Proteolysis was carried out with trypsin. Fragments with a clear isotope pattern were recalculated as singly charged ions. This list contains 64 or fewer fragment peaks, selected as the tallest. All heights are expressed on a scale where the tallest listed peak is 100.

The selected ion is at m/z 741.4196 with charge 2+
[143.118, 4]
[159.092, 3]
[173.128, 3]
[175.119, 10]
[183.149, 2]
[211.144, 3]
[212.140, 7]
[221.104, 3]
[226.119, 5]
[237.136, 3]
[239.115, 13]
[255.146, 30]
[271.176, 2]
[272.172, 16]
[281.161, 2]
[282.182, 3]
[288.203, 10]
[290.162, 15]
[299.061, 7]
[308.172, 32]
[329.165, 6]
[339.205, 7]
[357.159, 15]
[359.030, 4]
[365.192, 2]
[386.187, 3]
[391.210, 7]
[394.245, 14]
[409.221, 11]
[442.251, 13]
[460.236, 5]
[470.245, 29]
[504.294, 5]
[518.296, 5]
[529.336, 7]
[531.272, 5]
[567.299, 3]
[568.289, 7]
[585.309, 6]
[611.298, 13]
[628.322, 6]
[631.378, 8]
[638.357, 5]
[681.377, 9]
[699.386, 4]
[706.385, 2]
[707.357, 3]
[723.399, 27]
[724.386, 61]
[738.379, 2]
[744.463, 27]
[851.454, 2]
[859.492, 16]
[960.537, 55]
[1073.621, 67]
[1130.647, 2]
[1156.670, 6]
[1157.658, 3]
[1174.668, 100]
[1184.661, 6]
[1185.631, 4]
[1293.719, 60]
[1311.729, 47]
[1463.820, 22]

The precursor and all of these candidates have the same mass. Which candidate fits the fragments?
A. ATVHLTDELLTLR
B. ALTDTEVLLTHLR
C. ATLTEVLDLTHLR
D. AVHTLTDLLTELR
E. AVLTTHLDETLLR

AVHTLTDLLTELR, choice D.

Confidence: 99%
Explained peaks: y1 at 175.12; y2 at 288.20; y4 at 518.30; y5 at 631.38; y6 at 744.46; y7 at 859.49; y8 at 960.54; y9 at 1073.62; y10 at 1174.67; y11 at 1311.73; b3 at 308.17; b4 at 409.22; b7 at 738.38; y2-NH3 at 271.18; y11-H2O at 1293.72; b3-H2O at 290.16; b4-H2O at 391.21; b5-H2O at 504.29; a2 at 143.12; internal-HT-H2O at 221.10; internal-VH at 237.14; internal-HT at 239.12